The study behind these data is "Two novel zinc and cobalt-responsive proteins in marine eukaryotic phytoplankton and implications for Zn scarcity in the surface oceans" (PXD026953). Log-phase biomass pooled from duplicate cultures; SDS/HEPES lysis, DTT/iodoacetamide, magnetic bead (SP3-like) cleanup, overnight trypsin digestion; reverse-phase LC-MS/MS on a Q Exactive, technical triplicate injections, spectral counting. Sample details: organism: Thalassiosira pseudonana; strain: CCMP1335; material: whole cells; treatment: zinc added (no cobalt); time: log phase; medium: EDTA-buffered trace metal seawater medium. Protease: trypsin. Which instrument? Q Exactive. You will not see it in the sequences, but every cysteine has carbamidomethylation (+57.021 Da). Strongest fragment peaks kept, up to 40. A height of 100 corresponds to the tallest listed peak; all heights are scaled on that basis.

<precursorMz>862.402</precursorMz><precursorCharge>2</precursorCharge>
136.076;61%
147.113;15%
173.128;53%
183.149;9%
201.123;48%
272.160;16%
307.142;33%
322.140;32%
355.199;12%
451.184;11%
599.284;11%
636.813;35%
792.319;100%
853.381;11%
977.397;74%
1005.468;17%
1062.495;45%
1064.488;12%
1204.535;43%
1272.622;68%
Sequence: SIATFNINAPSDADCK, good
Share of listed intensity explained: 56% | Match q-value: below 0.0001 | Stretches of unproven order: S1-I2, T4-F5, N6-I7, N8-A9, P10-D14
Peaks accounted for:
147.11,y1
307.14,y2
792.32,y7
977.40,y9
1204.54,y11
201.12,b2
272.16,b3
355.20,b4-H2O
173.13,a2
Likely co-fragmented peptide: TGYEPLGPNSDSAWTK (2+, m/z 861.90): b3 322.14, b4 451.18, y9 1005.47, y12 1272.62